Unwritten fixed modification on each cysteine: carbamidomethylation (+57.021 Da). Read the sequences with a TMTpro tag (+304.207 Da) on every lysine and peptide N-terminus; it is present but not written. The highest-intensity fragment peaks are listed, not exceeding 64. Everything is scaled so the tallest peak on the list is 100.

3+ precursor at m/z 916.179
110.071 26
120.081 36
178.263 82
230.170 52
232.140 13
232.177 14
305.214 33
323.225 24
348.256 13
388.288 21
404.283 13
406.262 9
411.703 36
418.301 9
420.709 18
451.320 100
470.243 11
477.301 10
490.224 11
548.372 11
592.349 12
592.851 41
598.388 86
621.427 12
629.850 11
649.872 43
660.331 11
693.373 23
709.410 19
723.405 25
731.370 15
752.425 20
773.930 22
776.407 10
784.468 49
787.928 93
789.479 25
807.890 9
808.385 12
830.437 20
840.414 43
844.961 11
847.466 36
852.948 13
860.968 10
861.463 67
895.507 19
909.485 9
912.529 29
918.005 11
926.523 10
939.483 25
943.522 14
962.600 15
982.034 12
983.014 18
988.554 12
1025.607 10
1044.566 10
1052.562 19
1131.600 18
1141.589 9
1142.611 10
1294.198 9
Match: GKFQDNFEFIQWFK (confidence 0.99)
PTMs: only the fixed ones
Chemical formula: C114[13C]21H195N23[15N]6O31
Calculated monoisotopic mass: 2745.5100 Da
Explained intensity: 45%
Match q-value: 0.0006
Measured neutral mass: 2745.515 Da
Order not fixed by the main ion series: G1-D5
Assignments: 451.320 y1, 787.928 b8++, 598.388 y2, 861.463 b9++, 784.468 y3, 649.872 b6++, 592.851 b5++, 120.081 imm F, 305.214 tag ion, 912.529 y4, 723.405 b7++, 830.437 y10-H2O++, 895.507 y4-NH3, 852.948 b9-NH3++, 982.034 b11++, 918.005 b10++, 1025.607 y5, 909.485 b10-NH3++

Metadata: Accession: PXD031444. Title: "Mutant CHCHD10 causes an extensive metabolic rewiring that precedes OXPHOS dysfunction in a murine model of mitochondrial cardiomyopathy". This one is from Mus musculus. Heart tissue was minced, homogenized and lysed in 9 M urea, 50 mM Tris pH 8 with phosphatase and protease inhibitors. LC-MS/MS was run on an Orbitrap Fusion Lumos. Conditions of this sample: material: heart. Digested with trypsin. Fragmentation was carried out by HCD, with Orbitrap Fusion Lumos as the instrument.